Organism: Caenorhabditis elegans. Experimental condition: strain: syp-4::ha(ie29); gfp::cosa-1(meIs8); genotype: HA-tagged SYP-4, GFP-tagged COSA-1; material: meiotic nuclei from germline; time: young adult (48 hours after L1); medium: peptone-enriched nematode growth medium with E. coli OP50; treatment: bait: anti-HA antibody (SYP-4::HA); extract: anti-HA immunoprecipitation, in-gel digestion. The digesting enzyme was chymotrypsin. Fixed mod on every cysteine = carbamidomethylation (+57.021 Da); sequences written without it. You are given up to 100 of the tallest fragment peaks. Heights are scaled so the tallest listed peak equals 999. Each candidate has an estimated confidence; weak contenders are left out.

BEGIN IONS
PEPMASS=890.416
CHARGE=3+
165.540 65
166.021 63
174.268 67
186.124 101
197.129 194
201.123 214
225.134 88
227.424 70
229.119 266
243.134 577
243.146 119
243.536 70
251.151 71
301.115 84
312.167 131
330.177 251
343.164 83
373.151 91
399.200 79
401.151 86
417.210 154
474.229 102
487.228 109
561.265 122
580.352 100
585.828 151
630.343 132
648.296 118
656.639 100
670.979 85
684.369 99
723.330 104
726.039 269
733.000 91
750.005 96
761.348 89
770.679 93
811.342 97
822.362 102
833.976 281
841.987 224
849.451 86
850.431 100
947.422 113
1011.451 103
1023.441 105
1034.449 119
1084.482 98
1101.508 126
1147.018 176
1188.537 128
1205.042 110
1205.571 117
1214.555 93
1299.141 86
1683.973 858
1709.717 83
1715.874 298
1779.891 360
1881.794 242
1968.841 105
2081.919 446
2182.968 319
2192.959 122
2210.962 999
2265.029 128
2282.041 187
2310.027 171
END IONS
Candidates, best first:
  GGKSSGSSSSGSGSGSGKRGGGGSGNEVVEL (confidence 90%)
Modifications: none; Molecular formula: C102H173N37O47; Calculated mass: 2668.2285 Da; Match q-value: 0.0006; Protein match: Protein disulfide-isomerase A6 homolog (pdi-6, Q11067); Position in protein: 139-169; Observed mass: 2668.226 Da; Order not fixed by the main ion series: G1-K3, G11-G13, S14-N26, E30-L31
Fragment matches: {"225.134": "b3-H2O", "243.134": "y2-H2O", "243.146": "b3", "301.115": "internal GNE", "312.167": "b4-H2O", "330.177": "b4", "343.164": "internal NEV", "399.200": "b5-H2O", "417.210": "b5", "474.229": "b6", "561.265": "b7", "648.296": "b8", "822.362": "b10", "947.422": "b24-NH3++", "1023.441": "b13", "1147.018": "b28-NH3++", "1205.042": "b29++", "2081.919": "b26", "2182.968": "a27", "2192.959": "b27-H2O", "2210.962": "b27", "2282.041": "a28", "2310.027": "b28"}